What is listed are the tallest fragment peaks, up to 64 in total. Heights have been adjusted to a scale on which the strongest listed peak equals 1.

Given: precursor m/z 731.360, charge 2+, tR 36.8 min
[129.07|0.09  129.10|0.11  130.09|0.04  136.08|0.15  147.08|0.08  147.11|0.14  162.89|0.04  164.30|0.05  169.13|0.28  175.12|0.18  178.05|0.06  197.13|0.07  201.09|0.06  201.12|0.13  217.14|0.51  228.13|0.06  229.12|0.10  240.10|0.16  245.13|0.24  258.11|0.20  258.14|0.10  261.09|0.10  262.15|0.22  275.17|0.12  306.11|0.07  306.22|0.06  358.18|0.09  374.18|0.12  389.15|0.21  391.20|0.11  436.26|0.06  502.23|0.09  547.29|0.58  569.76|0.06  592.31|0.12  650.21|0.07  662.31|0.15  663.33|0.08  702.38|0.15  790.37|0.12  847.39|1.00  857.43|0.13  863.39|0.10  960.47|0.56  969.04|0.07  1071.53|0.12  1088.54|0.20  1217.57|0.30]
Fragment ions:
175.12,y1
262.15,y2
391.20,y3
547.29,y5
662.31,y6
790.37,y7
847.39,y8
960.47,y9
1088.54,y10
1217.57,y11
245.13,b2
374.18,b3
502.23,b4
1071.53,b10
217.14,a2
201.12,internal VE-CO
229.12,internal VE
240.10,internal EQ-H2O
258.11,internal EQ
261.09,internal ME
389.15,internal MEQ
Candidate: IMEQLGQDGVESR - confident, 99%
Formula: C59H100N18O23S
Monoisotopic mass: 1460.6929 Da
Share of listed intensity explained: 68%
Bond coverage: 10 of 12
Precursor neutral mass: 1460.705 Da

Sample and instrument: Proteins were subjected to digestion with trypsin. Run on Orbitrap Fusion Lumos.